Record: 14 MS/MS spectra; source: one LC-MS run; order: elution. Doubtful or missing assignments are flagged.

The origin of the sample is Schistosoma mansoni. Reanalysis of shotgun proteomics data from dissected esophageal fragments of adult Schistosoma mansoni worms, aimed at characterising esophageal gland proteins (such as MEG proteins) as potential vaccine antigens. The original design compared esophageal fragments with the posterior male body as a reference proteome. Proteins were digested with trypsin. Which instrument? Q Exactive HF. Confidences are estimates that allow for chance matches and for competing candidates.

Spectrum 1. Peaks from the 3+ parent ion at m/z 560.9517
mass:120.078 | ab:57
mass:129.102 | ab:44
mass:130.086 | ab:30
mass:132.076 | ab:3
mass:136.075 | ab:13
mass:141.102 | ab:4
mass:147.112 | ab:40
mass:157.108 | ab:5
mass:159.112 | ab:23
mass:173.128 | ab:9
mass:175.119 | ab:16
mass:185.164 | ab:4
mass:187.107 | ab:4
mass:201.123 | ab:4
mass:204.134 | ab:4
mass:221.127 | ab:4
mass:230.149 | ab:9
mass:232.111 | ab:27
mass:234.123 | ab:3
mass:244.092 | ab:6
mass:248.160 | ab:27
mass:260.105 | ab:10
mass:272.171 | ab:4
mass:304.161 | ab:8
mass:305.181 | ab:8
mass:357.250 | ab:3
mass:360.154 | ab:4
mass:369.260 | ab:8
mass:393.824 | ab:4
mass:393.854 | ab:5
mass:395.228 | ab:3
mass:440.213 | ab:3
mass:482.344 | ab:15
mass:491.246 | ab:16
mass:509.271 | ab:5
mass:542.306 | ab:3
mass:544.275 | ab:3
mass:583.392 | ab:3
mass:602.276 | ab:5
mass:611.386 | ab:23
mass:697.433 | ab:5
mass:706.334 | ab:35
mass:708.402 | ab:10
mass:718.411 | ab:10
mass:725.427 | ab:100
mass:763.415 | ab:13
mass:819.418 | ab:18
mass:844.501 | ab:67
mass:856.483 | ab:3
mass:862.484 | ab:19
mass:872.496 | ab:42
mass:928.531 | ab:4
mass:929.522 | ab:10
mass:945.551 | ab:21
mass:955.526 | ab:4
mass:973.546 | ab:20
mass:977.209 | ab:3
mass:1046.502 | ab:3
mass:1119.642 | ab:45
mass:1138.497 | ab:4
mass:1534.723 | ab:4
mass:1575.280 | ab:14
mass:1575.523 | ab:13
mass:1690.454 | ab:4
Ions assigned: 147.112 = y1 +K; 204.134 = y2 +G; 305.181 = y3 +T; 491.246 = y5 +GE; 706.334 = y7 +SQ; 819.418 = y8 +I; 1534.723 = b15; 129.102 = y1-H2O; 130.086 = y1-NH3; 187.107 = y2-NH3; 602.276 = y6-NH3; 136.075 = imm. Y
Peptide matches:
1. IYQDGATIISQGETGK (90%)
Share of listed intensity explained: 23% | Cleavages seen: 6 of 15
Another precursor seems to contribute: RLVLENFTK (2+), giving 248.160 = y2; 369.260 = b3; 395.228 = y3; 482.344 = b4; 509.271 = y4; 611.386 = b5; 725.427 = b6; 872.496 = b7; 973.546 = b8

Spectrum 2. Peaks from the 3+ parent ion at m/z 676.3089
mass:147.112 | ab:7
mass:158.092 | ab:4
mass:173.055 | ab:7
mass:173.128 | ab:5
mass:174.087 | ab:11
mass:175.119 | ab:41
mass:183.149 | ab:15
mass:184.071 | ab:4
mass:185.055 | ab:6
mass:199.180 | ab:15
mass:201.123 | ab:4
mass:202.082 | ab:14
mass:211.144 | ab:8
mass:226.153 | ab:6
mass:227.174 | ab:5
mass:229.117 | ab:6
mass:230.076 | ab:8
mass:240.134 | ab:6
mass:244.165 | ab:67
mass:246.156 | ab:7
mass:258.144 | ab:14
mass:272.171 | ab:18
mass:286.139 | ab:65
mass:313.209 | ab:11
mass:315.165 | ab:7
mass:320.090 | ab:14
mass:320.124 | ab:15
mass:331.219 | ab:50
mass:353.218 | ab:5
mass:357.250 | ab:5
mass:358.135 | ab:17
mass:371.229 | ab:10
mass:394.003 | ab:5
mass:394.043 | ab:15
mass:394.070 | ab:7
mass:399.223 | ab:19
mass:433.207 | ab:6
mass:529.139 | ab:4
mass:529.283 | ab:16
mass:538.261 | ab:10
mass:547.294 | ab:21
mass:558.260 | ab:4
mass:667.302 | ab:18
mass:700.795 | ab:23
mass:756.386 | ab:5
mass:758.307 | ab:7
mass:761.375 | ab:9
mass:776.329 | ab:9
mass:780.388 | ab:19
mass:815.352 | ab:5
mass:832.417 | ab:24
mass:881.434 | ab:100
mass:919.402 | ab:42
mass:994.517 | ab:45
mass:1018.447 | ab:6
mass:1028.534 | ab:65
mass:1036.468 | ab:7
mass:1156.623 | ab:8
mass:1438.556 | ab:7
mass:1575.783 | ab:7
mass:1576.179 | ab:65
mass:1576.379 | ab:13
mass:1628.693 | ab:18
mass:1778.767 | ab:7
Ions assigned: 175.119 = y1 +R; 331.219 = y2 +R; 547.294 = y4 +TD; 700.795 = y12^2+; 758.307 = y13^2+ +D; 1628.693 = y14 +I; 173.055 = b2 +GD; 286.139 = b3 +I; 399.223 = b4 +I; 158.092 = y1-NH3; 313.209 = y2-H2O; 529.283 = y4-H2O; 776.329 = y6-NH3; 258.144 = a3; 371.229 = a4
Peptide matches:
1. GDIIIDGGNSEYMDTDRR (90%)
Share of listed intensity explained: 29% | Cleavages seen: 8 of 17
Another precursor seems to contribute: DNQITIEYEAR (2+), giving 230.076 = b2; 246.156 = y2; 358.135 = b3; 538.261 = y4; 667.302 = y5; 780.388 = y6; 881.434 = y7; 994.517 = y8

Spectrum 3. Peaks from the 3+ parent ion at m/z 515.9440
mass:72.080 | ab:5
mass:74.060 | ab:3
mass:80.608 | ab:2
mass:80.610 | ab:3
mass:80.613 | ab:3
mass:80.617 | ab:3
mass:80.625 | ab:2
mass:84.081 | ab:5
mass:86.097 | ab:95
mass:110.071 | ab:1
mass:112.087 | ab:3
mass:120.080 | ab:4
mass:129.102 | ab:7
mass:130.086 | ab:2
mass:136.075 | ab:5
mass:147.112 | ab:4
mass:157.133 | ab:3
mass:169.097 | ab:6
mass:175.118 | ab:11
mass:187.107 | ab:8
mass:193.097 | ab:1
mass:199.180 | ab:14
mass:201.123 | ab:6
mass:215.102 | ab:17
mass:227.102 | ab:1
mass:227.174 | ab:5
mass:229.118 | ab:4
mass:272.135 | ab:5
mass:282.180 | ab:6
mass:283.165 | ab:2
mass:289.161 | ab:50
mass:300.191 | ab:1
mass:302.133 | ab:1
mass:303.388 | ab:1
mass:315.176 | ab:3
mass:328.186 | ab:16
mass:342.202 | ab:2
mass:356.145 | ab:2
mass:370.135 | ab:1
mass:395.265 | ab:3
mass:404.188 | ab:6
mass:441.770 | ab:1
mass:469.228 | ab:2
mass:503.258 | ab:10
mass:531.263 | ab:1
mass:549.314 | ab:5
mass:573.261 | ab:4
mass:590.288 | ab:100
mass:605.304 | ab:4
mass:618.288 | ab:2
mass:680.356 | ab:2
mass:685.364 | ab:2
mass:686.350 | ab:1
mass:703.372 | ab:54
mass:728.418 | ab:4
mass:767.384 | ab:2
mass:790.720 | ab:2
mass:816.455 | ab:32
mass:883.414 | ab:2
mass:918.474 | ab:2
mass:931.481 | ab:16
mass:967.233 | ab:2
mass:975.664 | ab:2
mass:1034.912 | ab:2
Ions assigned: 147.112 = y1 +K; 74.060 = y1^2+; 728.418 = y6; 503.258 = b4; 618.288 = b5 +D; 129.102 = y1-H2O; 130.086 = y1-NH3; 356.145 = internal PEE; 469.228 = internal PEEL; 84.081 = imm. K-NH3; 86.097 = imm. L/I
Peptide matches:
1. LKM(ox)NDLSPEELIK (90%)
Share of listed intensity explained: 24% | Cleavages seen: 4 of 12
Another precursor seems to contribute: VDLLSVDNR (2+), giving 175.118 = y1; 215.102 = b2; 289.161 = y2; 328.186 = b3; 404.188 = y3; 590.288 = y5; 703.372 = y6; 816.455 = y7; 931.481 = y8

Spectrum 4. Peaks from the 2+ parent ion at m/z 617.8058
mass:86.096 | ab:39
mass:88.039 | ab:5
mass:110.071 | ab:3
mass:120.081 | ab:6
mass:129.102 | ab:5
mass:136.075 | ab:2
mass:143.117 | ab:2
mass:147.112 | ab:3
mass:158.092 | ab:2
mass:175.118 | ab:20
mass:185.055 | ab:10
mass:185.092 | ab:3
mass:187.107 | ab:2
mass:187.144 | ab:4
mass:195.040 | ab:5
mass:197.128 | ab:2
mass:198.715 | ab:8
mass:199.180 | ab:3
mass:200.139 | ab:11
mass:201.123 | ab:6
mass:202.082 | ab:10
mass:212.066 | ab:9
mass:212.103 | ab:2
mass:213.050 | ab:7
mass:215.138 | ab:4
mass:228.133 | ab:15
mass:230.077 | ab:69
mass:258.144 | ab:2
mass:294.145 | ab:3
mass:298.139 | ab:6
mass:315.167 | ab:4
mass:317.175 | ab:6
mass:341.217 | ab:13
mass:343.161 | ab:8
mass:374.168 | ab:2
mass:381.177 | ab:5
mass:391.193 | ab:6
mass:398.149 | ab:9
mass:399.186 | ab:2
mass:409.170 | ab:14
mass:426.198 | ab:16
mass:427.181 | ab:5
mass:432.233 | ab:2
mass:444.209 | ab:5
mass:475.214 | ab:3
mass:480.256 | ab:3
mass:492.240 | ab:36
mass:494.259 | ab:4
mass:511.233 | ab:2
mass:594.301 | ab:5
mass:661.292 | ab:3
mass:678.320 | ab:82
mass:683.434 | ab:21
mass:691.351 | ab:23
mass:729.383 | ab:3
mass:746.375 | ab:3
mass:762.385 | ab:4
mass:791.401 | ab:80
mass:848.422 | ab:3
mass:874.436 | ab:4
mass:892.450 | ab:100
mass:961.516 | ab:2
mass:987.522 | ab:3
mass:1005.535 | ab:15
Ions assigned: 175.118 = y1 +R; 391.193 = y3 +SE; 492.240 = y4 +T; 678.320 = y5 +W; 791.401 = y6 +L; 892.450 = y7 +T; 1005.535 = y8 +L; 230.077 = b2 +DN; 343.161 = b3 +L; 444.209 = b4 +T; 158.092 = y1-NH3; 374.168 = y3-NH3; 475.214 = y4-NH3; 661.292 = y5-NH3; 874.436 = y7-H2O; 987.522 = y8-H2O; 212.066 = b2-H2O; 213.050 = b2-NH3; 426.198 = b4-H2O; 427.181 = b4-NH3; 88.039 = a1; 202.082 = a2; 315.167 = a3; 187.144 = internal LT-CO; 197.128 = internal LT-H2O; 200.139 = internal NL-CO; 215.138 = internal LT; 228.133 = internal NL; 86.096 = imm. L/I
Peptide matches:
1. DNLTLWTSER (99%)
Share of listed intensity explained: 75% | Cleavages seen: 7 of 9
Another precursor seems to contribute: EHMIYTVDVAPNFASR (3+), giving 398.149 = b3; 480.256 = y4; 511.233 = b4; 594.301 = y5; 691.351 = y6; 762.385 = y7

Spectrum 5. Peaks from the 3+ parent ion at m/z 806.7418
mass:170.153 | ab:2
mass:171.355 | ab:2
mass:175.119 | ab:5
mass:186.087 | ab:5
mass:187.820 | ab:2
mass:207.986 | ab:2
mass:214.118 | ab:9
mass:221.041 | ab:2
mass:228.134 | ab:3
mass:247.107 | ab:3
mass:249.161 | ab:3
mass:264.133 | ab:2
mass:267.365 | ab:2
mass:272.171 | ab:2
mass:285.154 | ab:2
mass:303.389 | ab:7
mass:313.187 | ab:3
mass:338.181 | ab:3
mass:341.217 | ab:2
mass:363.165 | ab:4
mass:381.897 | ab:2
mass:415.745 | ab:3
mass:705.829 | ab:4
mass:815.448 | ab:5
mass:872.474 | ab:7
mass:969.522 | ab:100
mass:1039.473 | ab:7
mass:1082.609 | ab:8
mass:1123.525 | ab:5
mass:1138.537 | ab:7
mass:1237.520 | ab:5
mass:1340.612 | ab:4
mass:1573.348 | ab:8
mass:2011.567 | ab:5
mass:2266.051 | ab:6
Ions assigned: 175.119 = y1 +R; 815.448 = y7; 872.474 = y8 +G; 969.522 = y9 +P; 1082.609 = y10 +I; 264.133 = a2; 186.087 = internal NA; 228.134 = internal LN; 285.154 = internal GQV; 341.217 = internal QVI
Peptide matches:
1. QYVM(ox)DTLNAGQVIPGYGHAVLR (60%)

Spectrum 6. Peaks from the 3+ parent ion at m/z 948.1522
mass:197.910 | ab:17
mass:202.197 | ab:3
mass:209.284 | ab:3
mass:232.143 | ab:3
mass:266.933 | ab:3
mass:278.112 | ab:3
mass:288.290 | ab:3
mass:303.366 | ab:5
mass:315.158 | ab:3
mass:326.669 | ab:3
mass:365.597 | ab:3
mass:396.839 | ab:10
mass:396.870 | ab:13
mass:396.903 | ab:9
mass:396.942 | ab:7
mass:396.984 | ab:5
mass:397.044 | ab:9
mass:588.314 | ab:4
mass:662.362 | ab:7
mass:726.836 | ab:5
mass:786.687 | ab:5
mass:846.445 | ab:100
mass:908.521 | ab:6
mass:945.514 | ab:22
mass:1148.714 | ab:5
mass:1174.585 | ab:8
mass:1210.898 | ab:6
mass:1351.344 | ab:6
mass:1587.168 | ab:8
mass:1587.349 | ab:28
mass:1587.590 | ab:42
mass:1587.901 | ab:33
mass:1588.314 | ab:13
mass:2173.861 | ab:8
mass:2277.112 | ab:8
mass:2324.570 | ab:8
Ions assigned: 662.362 = y5; 846.445 = y7 +PS; 945.514 = y8 +V; 1174.585 = y10 +ND; 908.521 = b8
Peptide matches:
1. LKNEPNLVLAAM(ox)DATANDVPSPYQVR (60%)

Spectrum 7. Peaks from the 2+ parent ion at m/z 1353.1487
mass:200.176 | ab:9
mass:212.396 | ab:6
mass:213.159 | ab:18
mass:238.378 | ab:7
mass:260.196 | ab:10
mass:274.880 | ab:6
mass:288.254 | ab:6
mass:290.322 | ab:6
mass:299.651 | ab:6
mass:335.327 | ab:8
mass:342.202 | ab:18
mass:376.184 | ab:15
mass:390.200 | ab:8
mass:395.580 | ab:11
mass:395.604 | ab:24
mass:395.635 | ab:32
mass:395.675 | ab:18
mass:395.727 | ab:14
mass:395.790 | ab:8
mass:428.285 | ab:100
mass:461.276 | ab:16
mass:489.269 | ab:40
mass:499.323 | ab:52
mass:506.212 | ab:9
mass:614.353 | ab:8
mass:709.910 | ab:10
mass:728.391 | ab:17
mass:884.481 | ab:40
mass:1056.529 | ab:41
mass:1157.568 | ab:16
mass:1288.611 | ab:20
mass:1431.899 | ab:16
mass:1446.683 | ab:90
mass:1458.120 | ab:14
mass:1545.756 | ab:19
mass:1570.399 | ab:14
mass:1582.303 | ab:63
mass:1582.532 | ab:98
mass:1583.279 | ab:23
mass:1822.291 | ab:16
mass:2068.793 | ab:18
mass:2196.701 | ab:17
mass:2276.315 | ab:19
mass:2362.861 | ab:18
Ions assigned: 260.196 = y2 +LK; 428.285 = y4 +PA; 499.323 = y5 +A; 614.353 = y6 +D; 728.391 = y7 +N; 884.481 = y9 +GV; 1056.529 = y11 +GD; 1157.568 = y12 +T; 1288.611 = y13 +M; 1446.683 = y15 +SA; 1545.756 = y16 +V; 213.159 = b2 +IV; 342.202 = b3 +E; 489.269 = b4 +F; 461.276 = a4; 376.184 = internal VEF; 390.200 = internal EFL
Peptide matches:
1. IVEFLQEDGEVSAMTGDGVNDAPALK (99%)
Share of listed intensity explained: 52% | Cleavages seen: 14 of 25

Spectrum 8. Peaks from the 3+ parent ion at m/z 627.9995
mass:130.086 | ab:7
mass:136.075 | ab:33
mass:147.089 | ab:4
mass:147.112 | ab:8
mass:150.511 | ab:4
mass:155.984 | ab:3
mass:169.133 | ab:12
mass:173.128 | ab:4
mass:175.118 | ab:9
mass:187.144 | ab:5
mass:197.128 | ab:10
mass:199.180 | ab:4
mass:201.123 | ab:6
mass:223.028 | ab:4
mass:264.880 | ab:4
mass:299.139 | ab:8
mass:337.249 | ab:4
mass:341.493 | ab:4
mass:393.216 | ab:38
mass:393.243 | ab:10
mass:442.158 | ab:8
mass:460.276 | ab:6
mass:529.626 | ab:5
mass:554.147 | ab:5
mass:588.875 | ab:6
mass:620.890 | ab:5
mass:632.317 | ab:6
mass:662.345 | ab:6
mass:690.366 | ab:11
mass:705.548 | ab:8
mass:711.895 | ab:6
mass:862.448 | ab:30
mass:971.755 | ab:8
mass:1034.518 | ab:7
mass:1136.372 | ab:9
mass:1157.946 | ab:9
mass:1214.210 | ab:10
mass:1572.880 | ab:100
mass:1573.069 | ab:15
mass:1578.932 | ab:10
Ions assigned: 147.112 = y1 +K; 460.276 = y4 +AEI; 690.366 = y6 +TE; 862.448 = y8 +TA; 442.158 = b3 +YYD; 130.086 = y1-NH3; 299.139 = a2; 136.075 = imm. Y
Peptide matches:
1. YYDLLGVPVTATEAEIK (90%)
Share of listed intensity explained: 24% | Cleavages seen: 5 of 16

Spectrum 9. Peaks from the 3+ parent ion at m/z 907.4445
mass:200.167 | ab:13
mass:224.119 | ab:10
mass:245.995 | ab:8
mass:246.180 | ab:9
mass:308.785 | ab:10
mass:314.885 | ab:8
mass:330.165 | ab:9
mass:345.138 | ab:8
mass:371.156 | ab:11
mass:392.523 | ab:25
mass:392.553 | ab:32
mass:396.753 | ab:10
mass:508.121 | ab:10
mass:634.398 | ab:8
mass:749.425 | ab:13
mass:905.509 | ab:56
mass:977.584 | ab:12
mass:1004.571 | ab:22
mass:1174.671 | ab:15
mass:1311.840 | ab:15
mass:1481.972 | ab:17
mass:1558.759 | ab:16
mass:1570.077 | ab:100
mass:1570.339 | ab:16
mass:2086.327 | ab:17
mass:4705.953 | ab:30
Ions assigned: 246.180 = y2 +VK; 634.398 = y5 +QFI; 749.425 = y6 +D; 905.509 = y8 +GV; 1004.571 = y9 +V; 1174.671 = y11 +GL; 371.156 = b4-H2O
Peptide matches:
1. STEAIEDVPC(cam)GNIC(cam)GLVGVDQFIVK (90%)
Share of listed intensity explained: 27% | Cleavages seen: 6 of 24

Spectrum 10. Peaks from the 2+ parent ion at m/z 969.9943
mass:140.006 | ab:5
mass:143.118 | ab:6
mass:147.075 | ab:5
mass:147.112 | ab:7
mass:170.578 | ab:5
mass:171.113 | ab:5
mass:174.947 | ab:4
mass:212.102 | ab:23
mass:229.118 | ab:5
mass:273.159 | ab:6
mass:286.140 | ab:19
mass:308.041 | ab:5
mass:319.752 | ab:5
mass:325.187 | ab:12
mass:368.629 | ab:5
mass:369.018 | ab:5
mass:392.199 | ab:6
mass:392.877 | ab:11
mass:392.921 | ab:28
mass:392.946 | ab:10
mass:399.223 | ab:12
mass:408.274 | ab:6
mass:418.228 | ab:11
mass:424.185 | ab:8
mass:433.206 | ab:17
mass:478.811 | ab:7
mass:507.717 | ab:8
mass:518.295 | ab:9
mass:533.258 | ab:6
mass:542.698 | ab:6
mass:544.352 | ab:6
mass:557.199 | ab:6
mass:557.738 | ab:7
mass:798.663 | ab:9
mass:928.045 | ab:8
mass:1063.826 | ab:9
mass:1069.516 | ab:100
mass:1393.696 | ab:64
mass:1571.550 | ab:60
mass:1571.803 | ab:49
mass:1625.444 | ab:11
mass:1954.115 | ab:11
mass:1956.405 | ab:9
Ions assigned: 147.112 = y1 +K; 418.228 = y4 +GDV; 533.258 = y5 +D; 1069.516 = y9; 1393.696 = y12 +PNL; 171.113 = b2 +LG; 399.223 = b4 +LD; 143.118 = a2; 286.140 = internal GLD; 325.187 = internal PNL; 424.185 = internal PYY; 433.206 = internal GLDF
Peptide matches:
1. LGLDFPNLPYYIDGDVK (90%)
Share of listed intensity explained: 43% | Cleavages seen: 7 of 16

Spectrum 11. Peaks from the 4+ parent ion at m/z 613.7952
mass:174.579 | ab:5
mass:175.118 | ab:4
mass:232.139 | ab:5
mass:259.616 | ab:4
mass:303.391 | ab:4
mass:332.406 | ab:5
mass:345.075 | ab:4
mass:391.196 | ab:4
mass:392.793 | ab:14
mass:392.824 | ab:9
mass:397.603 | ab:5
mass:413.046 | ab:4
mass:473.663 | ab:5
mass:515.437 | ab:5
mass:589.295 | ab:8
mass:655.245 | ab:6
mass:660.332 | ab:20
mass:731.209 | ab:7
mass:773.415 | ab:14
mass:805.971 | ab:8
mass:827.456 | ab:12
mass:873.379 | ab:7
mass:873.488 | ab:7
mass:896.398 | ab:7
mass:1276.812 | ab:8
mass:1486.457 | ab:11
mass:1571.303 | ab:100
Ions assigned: 175.118 = y1 +R; 232.139 = y2 +G; 589.295 = y5 +VEE; 660.332 = y6 +A; 773.415 = y7 +L
Peptide matches:
1. SAADM(ox)VLADDNFNSIVLAVEEGR (60%)

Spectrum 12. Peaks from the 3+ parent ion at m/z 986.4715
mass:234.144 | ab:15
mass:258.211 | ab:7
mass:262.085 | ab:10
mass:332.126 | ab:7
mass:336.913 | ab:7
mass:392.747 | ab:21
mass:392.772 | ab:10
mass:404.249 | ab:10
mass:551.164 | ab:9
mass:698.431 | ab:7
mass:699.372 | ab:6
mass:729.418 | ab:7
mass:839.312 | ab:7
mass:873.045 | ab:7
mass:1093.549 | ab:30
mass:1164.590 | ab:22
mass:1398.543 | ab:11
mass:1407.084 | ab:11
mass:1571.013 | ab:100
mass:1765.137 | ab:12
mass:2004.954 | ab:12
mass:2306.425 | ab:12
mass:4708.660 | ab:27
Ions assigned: 234.144 = y2 +SK; 404.249 = y4 +GI; 1093.549 = y11; 1164.590 = y12 +A; 262.085 = b2 +NM(ox)
Peptide matches:
1. NM(ox)ITGTSQADC(cam)AMLIVAAGVGEFEAGISK (55%)
2. NMITGTSQADC(cam)AM(ox)LIVAAGVGEFEAGISK (5%)
Positional isomers that this scan does not fully resolve.

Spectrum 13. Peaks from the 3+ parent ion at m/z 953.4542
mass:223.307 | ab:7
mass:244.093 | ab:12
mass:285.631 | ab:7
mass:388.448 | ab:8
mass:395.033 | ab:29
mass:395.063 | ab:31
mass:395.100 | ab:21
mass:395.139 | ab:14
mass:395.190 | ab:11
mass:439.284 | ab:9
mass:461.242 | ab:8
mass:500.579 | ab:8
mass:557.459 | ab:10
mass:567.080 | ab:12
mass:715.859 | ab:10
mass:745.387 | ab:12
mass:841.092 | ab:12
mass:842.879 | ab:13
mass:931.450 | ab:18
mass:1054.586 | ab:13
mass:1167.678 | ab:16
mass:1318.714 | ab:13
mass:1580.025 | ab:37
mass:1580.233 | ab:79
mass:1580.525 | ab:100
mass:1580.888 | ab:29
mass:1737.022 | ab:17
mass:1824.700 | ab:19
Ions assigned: 745.387 = y6; 931.450 = y8 +AD; 244.093 = b2 +DQ
Peptide matches:
1. DQFPEVYVPTVFENYVADIEVDNR (60%)

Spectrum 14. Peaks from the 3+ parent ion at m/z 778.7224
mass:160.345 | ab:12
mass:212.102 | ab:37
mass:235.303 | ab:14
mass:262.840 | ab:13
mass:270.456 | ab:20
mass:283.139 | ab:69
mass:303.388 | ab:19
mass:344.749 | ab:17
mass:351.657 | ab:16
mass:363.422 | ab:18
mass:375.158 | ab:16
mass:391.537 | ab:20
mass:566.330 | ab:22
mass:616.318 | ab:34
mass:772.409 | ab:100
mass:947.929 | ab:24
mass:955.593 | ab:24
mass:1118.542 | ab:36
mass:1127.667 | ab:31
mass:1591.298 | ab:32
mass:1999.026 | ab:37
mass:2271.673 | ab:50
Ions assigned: 616.318 = y5; 772.409 = y7 +GV; 1118.542 = y10 +SC(cam)V; 212.102 = b2 +PN; 283.139 = b3 +A; 566.330 = b6 +IGI
Peptide matches:
1. PNAIGIDLGTTYSC(cam)VGVFQHGK (90%)
Share of listed intensity explained: 45% | Cleavages seen: 6 of 21